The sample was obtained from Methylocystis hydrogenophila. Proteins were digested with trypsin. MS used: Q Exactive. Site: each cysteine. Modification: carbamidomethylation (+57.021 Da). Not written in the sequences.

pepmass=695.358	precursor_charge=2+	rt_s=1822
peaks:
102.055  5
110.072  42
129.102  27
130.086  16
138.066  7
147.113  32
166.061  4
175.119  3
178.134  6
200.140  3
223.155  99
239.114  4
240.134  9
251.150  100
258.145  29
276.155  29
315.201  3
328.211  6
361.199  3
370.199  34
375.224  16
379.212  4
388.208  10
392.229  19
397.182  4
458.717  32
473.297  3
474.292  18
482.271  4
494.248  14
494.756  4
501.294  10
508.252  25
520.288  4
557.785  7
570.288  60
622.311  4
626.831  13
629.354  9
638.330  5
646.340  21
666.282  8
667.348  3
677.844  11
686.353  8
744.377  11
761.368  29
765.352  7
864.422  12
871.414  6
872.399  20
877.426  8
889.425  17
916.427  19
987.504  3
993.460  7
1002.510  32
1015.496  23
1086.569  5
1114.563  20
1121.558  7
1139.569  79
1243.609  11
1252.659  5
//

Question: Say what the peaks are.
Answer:
ion	m/z
y(1) +K	147.113
y(2) +E	276.155
y(3) +V	375.224
y(4) +V	474.292
y(6) +GD	646.340
y(7) +D	761.368
y(8) +Q	889.425
y(9) +L	1002.510
y(10) +H	1139.569
y(10)(2+)	570.288
y(11) +I	1252.659
y(11)(2+)	626.831
b(2) +HI	251.150
b(3) +H	388.208
b(4) +L	501.294
b(5) +Q	629.354
b(6) +D	744.377
b(8) +GD	916.427
b(8)(2+)	458.717
b(9) +V	1015.496
b(9)(2+)	508.252
b(10) +V	1114.563
b(10)(2+)	557.785
b(11) +E	1243.609
b(11)(2+)	622.311
y(1)-H2O	129.102
y(1)-NH3	130.086
y(2)-H2O	258.145
y(8)-H2O	871.414
y(8)-NH3	872.399
y(10)-H2O	1121.558
b(3)-H2O	370.199
a(2)	223.155
a(4)	473.297
a(9)	987.504
a(10)	1086.569
parent-H2O(2+)	686.353
int(HLQ)	379.212
E immonium	102.055
H immonium	110.072

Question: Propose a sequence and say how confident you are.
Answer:
  HIHLQDGDVVEK	0.99

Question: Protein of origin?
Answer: DNA-directed RNA polymerase subunit beta' (rpoC, A0A9W6LR85, Methylocystis echinoides), residues 1189 to 1200 (other genes whose proteins hold it: 1).

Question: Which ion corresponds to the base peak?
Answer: m/z 251.150, ion b(2), the first 2 residues (HI), charge 1+.